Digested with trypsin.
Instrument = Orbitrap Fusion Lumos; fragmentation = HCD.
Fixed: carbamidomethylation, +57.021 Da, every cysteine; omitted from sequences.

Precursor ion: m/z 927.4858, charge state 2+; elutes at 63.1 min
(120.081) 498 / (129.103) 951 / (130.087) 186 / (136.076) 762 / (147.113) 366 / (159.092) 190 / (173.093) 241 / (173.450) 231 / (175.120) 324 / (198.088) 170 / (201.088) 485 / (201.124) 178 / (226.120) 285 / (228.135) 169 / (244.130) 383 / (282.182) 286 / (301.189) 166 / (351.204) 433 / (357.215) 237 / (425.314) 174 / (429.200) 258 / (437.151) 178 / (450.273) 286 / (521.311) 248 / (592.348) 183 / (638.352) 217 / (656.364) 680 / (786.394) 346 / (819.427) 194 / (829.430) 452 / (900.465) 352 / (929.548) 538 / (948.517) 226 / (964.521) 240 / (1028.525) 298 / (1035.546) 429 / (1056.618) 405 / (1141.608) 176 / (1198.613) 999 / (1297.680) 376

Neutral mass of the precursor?
Neutral mass: 1852.957 Da; formula: (m/z − 1.00728) × 2.

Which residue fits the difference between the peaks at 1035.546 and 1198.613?
The spacing comes out at 163.067. That corresponds to tyrosine (Y), residue mass 163.063.

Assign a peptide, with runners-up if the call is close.
AELDKVYSGDIAAAVGFK (secure)

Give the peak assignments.
120.081 -> imm. F, 129.103 -> y1-H2O, 130.087 -> y1-NH3, 136.076 -> imm. Y, 147.113 -> y1, 173.093 -> a2, 201.088 -> b2, 228.135 -> int. AVG, 244.130 -> int. DK, 351.204 -> y3, 357.215 -> int. LDK, 429.200 -> b4, 450.273 -> y4, 521.311 -> y5, 592.348 -> y6, 638.352 -> b6-H2O, 656.364 -> b6, 819.427 -> b7, 948.517 -> y10, 1035.546 -> y11, 1198.613 -> y12, 1297.680 -> y13